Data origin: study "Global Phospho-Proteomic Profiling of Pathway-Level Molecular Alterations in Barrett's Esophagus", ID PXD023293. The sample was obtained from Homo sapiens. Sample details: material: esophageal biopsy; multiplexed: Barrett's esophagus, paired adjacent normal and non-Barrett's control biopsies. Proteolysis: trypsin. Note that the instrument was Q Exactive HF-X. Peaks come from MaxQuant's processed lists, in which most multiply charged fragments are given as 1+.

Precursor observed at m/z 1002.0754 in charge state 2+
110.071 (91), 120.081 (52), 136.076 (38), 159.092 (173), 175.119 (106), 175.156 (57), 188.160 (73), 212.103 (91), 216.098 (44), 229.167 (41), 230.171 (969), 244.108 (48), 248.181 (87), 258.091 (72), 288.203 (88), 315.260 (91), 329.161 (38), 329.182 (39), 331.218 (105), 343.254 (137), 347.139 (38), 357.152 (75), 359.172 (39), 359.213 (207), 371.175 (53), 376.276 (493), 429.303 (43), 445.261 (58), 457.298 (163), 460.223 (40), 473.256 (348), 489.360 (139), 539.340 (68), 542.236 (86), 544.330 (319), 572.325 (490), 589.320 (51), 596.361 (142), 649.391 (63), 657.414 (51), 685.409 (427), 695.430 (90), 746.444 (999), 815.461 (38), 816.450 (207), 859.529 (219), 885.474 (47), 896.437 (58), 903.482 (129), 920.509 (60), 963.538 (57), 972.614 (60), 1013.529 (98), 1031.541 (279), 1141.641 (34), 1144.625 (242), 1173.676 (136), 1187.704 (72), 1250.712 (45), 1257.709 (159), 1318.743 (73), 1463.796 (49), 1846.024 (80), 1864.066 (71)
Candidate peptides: {"[TMT6plex]-ENVIMSQILPC[Carbamidomethyl]IK[TMT6plex]": "99%"}
Modifications: a TMT 6/10/11-plex tag on the N-terminus, carbamidomethylation on C11 and a TMT 6/10/11-plex tag on K13 | Formula: C83[13C]8H157N19[15N]2O24S2 | Monoisotopic mass: 2002.1361 Da | Mass error: +0.1 ppm | Bonds covered: 12 of 12 | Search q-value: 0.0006 | Protein: Serine/threonine-protein phosphatase 2A 65 kDa regulatory subunit A alpha isoform (PPP2R1A, P30153) | Protein's organism: Homo sapiens | Neutral mass: 2002.136 Da | Stretches of unproven order: none
Fragment annotation:
mz,ion
376.276,y1
489.360,y2
649.391,y3
746.444,y4
859.529,y5
972.614,y6
1187.704,y8
1318.743,y9
359.213,b1
473.256,b2
572.325,b3
685.409,b4
816.450,b5
903.482,b6
1031.541,b7
1144.625,b8
1257.709,b9
885.474,b6-H2O
1013.529,b7-H2O
331.218,a1
445.261,a2
544.330,a3
657.414,a4
216.098,internal SQ
258.091,internal PC[Carbamidomethyl]
329.182,internal SQI
347.139,internal MSQ
371.175,internal LPC[Carbamidomethyl]
460.223,internal IMSQ
230.171,cleaved tag